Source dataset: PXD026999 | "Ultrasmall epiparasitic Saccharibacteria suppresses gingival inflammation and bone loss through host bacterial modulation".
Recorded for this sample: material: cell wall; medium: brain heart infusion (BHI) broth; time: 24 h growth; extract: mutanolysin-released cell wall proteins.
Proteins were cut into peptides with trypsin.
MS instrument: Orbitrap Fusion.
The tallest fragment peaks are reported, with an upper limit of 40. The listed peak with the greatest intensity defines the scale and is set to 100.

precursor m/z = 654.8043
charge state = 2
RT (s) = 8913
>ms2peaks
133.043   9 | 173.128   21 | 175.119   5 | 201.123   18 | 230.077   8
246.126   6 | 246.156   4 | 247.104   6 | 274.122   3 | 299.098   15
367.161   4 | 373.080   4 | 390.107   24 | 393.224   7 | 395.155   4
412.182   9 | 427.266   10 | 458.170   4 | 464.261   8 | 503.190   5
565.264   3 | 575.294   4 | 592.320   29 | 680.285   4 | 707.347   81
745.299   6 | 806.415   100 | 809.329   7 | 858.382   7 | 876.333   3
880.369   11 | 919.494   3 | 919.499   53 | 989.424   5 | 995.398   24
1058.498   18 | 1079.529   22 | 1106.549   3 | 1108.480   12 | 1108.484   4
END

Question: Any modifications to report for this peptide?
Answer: Reportable modification: yes; carbamidomethylation on C3.

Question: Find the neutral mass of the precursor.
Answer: Multiplying (m/z − 1.00728) by 2 gives a neutral mass of 1307.594 Da.

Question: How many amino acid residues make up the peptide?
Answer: A total of 11 residues.

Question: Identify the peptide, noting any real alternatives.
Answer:
1. DNC[+57.0215]LVDQAFAR	0.99

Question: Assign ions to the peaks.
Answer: 175.119 is y1, 246.156 is y2, 393.224 is y3, 464.261 is y4, 592.320 is y5, 707.347 is y6, 806.415 is y7, 919.499 is y8, 1079.529 is y9, 230.077 is b2, 390.107 is b3, 503.190 is b4, 575.294 is y5-NH3, 373.080 is b3-NH3, 246.126 is internal C[+57.0215]L-CO, 274.122 is internal C[+57.0215]L, 133.043 is imm(C(cam))

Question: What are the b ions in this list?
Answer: b2, b3 and b4.

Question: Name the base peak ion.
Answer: The signal at m/z 806.415 corresponds to y7, namely the last 7 residues (VDQAFAR), charge 1+.

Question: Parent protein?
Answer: Elongation factor Ts (tsf, A0A6N2TW19), residues 238 to 248.

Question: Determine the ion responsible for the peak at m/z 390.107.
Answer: m/z 390.107 is due to b3, that is, the first 3 residues (DNC), charge 1+.